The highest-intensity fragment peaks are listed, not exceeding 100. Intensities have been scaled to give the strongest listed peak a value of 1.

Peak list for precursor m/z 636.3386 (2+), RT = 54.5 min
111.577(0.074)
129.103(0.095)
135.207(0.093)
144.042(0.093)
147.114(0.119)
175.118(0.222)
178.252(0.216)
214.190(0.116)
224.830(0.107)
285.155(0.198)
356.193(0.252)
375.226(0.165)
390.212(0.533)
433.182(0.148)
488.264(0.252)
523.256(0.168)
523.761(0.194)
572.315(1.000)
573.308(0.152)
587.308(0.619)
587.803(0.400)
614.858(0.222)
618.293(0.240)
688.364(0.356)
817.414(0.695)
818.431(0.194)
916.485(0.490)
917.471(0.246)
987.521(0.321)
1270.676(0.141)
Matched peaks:
* 175.118 = y1
* 488.264 = y5
* 688.364 = y7
* 817.414 = y8
* 916.485 = y9
* 987.521 = y10
* 285.155 = b3
* 356.193 = b4
* 129.103 = a2
Proposed peptide: VGQAVETVGQAGR (almost certain)
PTMs: none
Mass error: -0.2 ppm
Bonds covered: 6 of 12
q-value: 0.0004
Measured neutral mass: 1270.663 Da

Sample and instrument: Recorded for this sample: organism: Saccharomyces cerevisiae. Protease used: trypsin. Ion dissociation was performed by HCD.